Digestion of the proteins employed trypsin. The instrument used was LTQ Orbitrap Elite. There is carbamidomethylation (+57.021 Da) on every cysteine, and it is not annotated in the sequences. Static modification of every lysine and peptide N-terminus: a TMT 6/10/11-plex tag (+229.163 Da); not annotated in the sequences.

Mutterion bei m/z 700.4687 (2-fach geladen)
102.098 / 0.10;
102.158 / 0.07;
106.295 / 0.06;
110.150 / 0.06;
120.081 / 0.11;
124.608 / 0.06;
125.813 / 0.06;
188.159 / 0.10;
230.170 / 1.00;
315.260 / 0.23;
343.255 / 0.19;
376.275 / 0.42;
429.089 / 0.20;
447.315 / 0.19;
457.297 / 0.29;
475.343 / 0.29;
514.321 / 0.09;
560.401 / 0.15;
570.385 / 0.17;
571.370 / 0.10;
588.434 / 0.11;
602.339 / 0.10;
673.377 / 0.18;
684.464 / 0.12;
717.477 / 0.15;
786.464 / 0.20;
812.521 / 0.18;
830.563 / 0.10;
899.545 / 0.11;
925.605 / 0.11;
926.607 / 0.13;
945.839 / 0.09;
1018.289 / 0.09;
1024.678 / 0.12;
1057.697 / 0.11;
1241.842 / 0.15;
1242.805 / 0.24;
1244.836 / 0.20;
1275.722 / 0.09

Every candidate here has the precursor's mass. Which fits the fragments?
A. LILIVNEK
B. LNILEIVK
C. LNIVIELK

Answer: B
Matched ions (b and y): 4 for A, 12 for B and 7 for C.

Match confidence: confident
What each peak is: 376.275 = y1+, 475.343 = y2+, 588.434 = y3+, 717.477 = y4+, 830.563 = y5+, 1057.697 = y7+, 343.255 = b1+, 457.297 = b2+, 570.385 = b3+, 812.521 = b5+, 925.605 = b6+, 1024.678 = b7+, 926.607 = y6-NH3+, 315.260 = a1+, 230.170 = whole tag